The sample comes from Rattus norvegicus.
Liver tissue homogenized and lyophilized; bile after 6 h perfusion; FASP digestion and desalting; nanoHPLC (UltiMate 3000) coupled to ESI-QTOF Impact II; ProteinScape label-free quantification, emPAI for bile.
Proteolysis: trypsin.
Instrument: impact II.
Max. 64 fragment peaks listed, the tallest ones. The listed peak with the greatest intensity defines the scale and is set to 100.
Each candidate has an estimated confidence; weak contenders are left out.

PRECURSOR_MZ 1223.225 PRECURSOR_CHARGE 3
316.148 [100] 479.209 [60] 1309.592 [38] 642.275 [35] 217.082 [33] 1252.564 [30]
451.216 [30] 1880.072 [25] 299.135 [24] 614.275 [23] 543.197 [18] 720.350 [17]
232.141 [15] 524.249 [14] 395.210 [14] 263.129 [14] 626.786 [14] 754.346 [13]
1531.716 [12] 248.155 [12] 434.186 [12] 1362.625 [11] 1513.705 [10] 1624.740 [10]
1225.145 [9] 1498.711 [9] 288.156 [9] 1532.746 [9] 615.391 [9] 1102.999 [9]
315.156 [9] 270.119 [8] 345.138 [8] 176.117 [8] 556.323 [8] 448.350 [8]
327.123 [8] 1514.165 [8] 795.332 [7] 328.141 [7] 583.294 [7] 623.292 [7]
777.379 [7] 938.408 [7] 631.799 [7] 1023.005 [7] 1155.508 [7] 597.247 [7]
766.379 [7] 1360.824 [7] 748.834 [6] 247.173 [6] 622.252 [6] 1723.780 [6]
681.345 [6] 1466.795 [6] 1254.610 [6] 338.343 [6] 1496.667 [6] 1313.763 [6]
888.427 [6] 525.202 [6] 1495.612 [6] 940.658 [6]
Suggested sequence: SEVYYPGETVVHGPGEATAVEWGPNTWMVEYGR (probable)
Modifications: none; Chemical formula: C166H235N41O52S; Monoisotopic mass: 3666.6725 Da; Bonds covered: 13 of 32; From protein: Sigma non-opioid intracellular receptor 1 (Sigmar1, Q9R0C9); Protein positions: 143-175; Protein's organism: Rattus norvegicus; Order not shown by the fragments: S1-E2, P6-A19, E21-W22, N25-W27, M28-V29, G32-R33
Matched peaks: b3 316.148, b4 479.209, y11 1309.592, b5 642.275, b2 217.082, y10 1252.564, a4 451.216, a5 614.275, y2 232.141, y4 524.249, y3 395.210, y10(2+) 626.786, y6 754.346, y28(2+) 1513.705, y13 1624.740, a3 288.156, b28-H2O(2+) 1514.165, y9 1155.508, y14 1723.780